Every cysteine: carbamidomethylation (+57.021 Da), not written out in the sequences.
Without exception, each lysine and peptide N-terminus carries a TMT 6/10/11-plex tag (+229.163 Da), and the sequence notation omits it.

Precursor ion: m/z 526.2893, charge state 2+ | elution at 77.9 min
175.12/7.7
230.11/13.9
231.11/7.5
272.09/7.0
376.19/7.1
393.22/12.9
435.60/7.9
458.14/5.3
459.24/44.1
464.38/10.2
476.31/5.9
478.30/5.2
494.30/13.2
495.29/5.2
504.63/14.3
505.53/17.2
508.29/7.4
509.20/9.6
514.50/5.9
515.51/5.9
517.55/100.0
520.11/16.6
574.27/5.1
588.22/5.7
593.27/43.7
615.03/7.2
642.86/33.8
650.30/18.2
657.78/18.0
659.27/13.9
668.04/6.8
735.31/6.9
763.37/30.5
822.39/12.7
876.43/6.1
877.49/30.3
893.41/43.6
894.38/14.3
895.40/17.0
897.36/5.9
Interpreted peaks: {"y1": 175.12, "y4": 459.24, "y4++": 230.11, "y5": 588.22, "y6": 659.27, "b1": 393.22, "b2": 464.38, "b3": 593.27, "b4": 650.30, "b5": 763.37, "b6": 877.49, "y2-NH3": 272.09, "a5": 735.31, "p-H2O++": 517.55}
Candidates:
* YAEGINR (0.99)
Mods: only the fixed ones
Molecular formula: C43[13C]4H75N12[15N]O14
Error: -1.9 ppm
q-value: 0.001
Measured neutral mass: 1050.564 Da
Specificity: one end was not made by the enzyme

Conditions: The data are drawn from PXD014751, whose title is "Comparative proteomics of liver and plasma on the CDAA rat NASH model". The sample originates from Rattus norvegicus. Sample conditions: strain: Han Wistar (RjHan:WI); time: 12 weeks on diet; diet: CDAA and CSAA animals mixed in one TMT plex. The peptides come from proteins digested with trypsin. Fragmentation by CID; spectra measured on Orbitrap Fusion Lumos. Fragment masses are of low resolution, good to about 0.5 m/z.